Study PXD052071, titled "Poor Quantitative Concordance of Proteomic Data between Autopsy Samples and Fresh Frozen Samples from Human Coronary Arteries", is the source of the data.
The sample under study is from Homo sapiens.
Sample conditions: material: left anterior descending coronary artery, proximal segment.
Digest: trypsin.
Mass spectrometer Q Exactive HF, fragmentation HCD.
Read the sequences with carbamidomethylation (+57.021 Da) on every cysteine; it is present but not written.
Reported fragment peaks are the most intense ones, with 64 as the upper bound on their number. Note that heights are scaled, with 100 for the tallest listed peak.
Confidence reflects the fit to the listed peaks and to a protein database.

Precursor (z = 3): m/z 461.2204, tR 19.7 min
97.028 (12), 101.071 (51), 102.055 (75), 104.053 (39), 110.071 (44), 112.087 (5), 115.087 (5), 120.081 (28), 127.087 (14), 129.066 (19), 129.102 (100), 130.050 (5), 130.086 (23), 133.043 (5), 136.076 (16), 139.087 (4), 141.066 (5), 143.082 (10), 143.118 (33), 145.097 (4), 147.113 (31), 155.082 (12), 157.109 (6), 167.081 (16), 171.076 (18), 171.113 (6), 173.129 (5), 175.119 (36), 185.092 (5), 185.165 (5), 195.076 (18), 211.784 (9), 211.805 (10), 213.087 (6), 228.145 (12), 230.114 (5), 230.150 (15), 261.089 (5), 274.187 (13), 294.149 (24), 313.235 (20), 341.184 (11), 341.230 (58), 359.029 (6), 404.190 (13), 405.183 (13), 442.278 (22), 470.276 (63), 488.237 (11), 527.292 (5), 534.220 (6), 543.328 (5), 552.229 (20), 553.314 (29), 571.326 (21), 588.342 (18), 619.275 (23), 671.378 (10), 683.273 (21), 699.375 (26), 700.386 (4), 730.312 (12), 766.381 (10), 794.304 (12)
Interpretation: RALETQMEEM[Oxidation]K, probability 99%
Formula: C55H96N16O21S2 | Calculated monoisotopic mass: 1380.6377 Da | Intensity explained: 62% | From protein: Myosin-11 (MYH11, P35749) | Position in protein: 1535-1545 | Protein's organism: Homo sapiens | Residues the ladder does not order: R1-A2
Matched peaks: y1 at 147.11; y2 at 294.15; y4 at 552.23; y5 at 683.27; b2 at 228.15; b3 at 341.23; b4 at 470.28; b5 at 571.33; b6 at 699.38; y1-H2O at 129.10; y1-NH3 at 130.09; y2-CH4SO at 230.15; y3-H2O at 405.18; y4-CH4SO at 488.24; y4-H2O at 534.22; y5-CH4SO at 619.28; y6-NH3 at 794.30; b5-H2O at 553.31; b6-H2O^2 at 341.18; a3 at 313.24; a4 at 442.28; a5 at 543.33; Q immonium at 101.07; E immonium at 102.06; M immonium at 104.05; R-NH3 immonium at 112.09